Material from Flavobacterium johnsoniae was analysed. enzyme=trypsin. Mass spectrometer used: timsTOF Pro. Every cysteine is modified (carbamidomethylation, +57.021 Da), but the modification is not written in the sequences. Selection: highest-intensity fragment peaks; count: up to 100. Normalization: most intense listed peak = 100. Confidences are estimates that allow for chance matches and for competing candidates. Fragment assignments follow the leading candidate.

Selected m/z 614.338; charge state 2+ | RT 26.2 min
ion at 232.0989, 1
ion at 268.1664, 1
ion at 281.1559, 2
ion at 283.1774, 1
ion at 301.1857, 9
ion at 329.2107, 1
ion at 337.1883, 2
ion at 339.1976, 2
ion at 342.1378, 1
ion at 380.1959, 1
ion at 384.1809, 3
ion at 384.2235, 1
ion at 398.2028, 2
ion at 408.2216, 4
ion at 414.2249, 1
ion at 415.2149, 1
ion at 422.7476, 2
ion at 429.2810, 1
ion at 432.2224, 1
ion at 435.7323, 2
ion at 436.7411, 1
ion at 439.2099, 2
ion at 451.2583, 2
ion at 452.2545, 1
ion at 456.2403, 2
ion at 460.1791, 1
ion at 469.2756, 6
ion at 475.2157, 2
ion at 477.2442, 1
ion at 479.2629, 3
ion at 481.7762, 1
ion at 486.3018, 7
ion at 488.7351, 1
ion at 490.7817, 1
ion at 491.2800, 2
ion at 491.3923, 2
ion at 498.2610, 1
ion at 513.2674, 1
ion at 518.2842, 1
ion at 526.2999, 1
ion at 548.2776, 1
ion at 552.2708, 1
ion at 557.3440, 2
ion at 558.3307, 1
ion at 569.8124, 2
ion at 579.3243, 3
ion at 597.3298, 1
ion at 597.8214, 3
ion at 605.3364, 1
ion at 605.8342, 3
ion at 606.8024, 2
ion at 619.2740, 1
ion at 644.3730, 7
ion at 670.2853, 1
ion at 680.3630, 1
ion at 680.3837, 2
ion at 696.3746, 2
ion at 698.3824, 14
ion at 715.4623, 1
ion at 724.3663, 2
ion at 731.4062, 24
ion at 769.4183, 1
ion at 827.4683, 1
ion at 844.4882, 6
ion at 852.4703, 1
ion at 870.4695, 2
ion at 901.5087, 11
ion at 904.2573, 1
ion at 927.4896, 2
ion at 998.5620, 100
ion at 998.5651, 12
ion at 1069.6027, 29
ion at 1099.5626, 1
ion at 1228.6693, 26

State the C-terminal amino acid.
That is lysine (K).

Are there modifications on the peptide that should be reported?
No, there is none to report.

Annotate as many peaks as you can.
301.19 [y3 +PGK], 429.28 [y4 +K], 486.30 [y5 +G], 557.34 [y6 +A], 644.37 [y7 +S], 731.41 [y8 +S], 844.49 [y9 +L], 422.75 [y9^2], 901.51 [y10 +G], 451.26 [y10^2], 998.56 [y11 +P], 1069.60 [y12 +A], 927.49 [b11], 283.18 [y3-18], 469.28 [y5-17], 827.47 [y9-17], 490.78 [y11-18^2], 526.30 [y12-18^2], 569.81 [y13-18^2], 479.26 [b6-18], 724.37 [b9-18], 605.34 [precursor-18^2], 268.17 [int(PGL)], 513.27 [int(PGLSSA)]

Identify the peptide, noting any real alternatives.
ASAPGLSSAGKPGK
Confidence in the match: confident

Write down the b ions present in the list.
b11.